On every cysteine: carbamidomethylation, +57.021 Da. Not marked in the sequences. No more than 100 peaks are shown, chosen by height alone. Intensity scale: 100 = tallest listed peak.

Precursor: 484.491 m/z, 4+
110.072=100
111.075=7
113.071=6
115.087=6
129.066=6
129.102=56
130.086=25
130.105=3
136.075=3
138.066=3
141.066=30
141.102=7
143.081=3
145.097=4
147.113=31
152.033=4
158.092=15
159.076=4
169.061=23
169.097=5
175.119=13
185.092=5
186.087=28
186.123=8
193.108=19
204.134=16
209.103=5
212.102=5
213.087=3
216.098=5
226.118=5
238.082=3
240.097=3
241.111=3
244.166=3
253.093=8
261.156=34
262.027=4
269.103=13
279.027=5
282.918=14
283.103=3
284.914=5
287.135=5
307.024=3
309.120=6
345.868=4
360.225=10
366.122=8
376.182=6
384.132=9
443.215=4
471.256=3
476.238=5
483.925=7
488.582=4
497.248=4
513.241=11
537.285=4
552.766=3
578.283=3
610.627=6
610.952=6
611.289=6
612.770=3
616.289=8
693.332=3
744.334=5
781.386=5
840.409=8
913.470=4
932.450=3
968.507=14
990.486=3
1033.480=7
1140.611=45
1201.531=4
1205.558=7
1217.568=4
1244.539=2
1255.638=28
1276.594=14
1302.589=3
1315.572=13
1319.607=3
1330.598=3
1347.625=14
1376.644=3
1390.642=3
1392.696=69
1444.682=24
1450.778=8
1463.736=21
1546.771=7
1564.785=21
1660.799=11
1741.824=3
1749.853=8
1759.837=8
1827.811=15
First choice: ANANTAHDARPEAQQVGGK (confidence 99%)
Molecular formula: C78H127N29O29; Calculated monoisotopic mass: 1933.9354 Da; Share of listed intensity explained: 56%; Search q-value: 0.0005; Organism: Spodoptera frugiperda; Observed mass: 1933.935 Da; Order not fixed by the main ion series: A3-N4, A9-R10, P11-A13
Annotation: 110.072: imm H, 111.075: imm H iso1, 129.102: y1-H2O, 130.086: y1-NH3, 130.105: y1-H2O iso1, 147.113: y1, 158.092: a2, 169.061: b2-NH3, 186.087: b2, 186.123: y2-H2O, 204.134: y2, 209.103: int. AH, 216.098: int. NT, 240.097: b3-NH3, 253.093: int. HD, 261.156: y3, 287.135: int. ANT, 360.225: y4, 471.256: y5-NH3, 488.582: y14^3, 913.470: y9, 932.450: y18^2, 1140.611: y11, 1255.638: y12, 1302.589: b13-NH3, 1319.607: b13, 1392.696: y13, 1463.736: y14, 1546.771: y15-H2O, 1564.785: y15, 1749.853: y17

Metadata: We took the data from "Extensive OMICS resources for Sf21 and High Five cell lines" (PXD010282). The study's record names Spodoptera frugiperda and Trichoplusia ni. Sample details: strain: Sf21; material: cells; extract: tryptic peptides, high pH reversed-phase prefractionated; method: MaxQuant Andromeda peak list, HCD FTMS. Cleavage enzyme: trypsin. These are deconvoluted peaks, so an ion of higher charge, the precursor included, can appear at its 1+ m/z.